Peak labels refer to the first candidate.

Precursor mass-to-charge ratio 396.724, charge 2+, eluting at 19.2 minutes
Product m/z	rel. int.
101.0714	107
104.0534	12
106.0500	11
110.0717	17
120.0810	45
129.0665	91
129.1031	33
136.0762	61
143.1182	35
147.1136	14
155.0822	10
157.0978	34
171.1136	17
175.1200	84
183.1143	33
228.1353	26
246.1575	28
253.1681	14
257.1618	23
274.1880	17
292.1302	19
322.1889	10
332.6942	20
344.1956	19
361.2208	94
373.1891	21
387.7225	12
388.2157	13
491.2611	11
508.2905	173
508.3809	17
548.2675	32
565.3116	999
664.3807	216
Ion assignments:
y1+	175.1200
y2+	274.1880
y3+	361.2208
y4+	508.2905
y5+	565.3116
y6+	664.3807
y6++	332.6942
b2+	129.0665
b3+	228.1353
y2-NH3+	257.1618
y3-NH3+	344.1956
y4-NH3+	491.2611
a2+	101.0714
prec-H2O++	387.7225
internal VG-CO	129.1031
internal AV-CO	143.1182
internal VG	157.0978
internal AV	171.1136
internal GFS	292.1302
imm(F)	120.0810
Putative peptide: GAVGFSVR
Match confidence: 99%
Modified residues: none; Calculated mass: 791.4290 Da; Share of listed intensity explained: 88%; Bonds covered: 6 of 7; Residues whose order the peaks leave open: G1-A2

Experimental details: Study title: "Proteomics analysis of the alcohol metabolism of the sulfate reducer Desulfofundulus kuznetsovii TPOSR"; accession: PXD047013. The biological source of the sample is Desulfofundulus sp. TPOSR. Sample conditions: strain: TPOSR (DSM 110707); genome: GCF_011393055.1; material: cells; treatment: lactate (20 mM) as electron donor; time: mid-exponential phase. The proteins underwent trypsin digestion. Instrument: Orbitrap Exploris 480, HCD.